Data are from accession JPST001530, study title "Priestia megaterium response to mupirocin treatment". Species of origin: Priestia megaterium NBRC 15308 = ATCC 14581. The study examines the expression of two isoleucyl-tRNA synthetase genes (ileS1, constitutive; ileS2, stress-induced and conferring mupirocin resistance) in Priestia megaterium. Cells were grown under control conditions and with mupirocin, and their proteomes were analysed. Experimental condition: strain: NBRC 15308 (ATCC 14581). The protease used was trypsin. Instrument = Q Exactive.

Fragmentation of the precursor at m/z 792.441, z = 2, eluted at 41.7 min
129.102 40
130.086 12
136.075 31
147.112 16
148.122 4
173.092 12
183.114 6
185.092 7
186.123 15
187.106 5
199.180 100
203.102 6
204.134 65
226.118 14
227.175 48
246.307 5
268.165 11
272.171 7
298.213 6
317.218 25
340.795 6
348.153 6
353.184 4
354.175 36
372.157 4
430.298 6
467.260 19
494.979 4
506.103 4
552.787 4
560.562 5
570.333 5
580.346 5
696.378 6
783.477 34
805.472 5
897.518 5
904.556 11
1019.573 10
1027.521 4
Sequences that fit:
1. IIATSNSNPQQIIGK, 99%
Chemical formula: C68H118N20O23 | Explained intensity: 75% | Bond coverage: 8 of 14 | Source protein: histidine kinase (yycG, A0A0B6AAN7) | Residues whose order the peaks leave open: T4-S7, P9-Q11
Identified fragments: y1-H2O (129.10), y1-NH3 (130.09), y1 (147.11), internal AT (173.09), y2-H2O (186.12), y2-NH3 (187.11), a2 (199.18), y2 (204.13), internal PQ (226.12), b2 (227.18), b3 (298.21), y3 (317.22), internal PQQ (354.18), y4 (430.30), internal PQQI (467.26), internal PQQII (580.35), y7 (783.48), y8 (897.52)